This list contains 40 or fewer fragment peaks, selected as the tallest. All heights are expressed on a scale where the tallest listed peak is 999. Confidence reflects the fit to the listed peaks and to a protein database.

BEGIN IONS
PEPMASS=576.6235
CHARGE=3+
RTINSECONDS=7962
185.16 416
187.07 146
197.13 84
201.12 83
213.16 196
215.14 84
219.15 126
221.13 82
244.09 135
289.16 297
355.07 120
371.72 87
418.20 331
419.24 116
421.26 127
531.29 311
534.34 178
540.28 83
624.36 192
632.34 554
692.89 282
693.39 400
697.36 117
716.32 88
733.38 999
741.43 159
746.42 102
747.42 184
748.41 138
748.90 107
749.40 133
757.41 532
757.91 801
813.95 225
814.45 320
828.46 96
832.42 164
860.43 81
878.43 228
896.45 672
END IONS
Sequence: LGFTAENVYTTLENR (confidence 0.90)
Modifications: none | Mass error: -2.3 ppm | Share of listed intensity explained: 38% | Bond coverage: 6 of 14 | Species: Chlorobaculum tepidum | Observed mass: 1726.849 Da | Residues the ladder does not order: L1-V8, N14-R15
Ion assignments: 289.16 -> y2; 418.20 -> y3; 531.29 -> y4; 632.34 -> y5; 733.38 -> y6; 896.45 -> y7; 832.42 -> b8; 878.43 -> y7-H2O; 716.32 -> b7-NH3

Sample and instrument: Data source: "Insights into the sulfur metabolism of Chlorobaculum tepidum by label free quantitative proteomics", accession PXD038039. The sample comes from Chlorobaculum tepidum TLS. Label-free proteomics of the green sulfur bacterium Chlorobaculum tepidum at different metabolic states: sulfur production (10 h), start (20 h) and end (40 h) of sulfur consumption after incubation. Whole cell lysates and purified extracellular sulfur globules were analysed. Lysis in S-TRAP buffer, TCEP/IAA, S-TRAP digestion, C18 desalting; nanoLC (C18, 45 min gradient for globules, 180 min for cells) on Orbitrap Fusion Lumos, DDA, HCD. The sample: material: whole cell lysate; time: 20 hours post incubation. Proteins were proteolysed with trypsin. Fragmentation was done with HCD.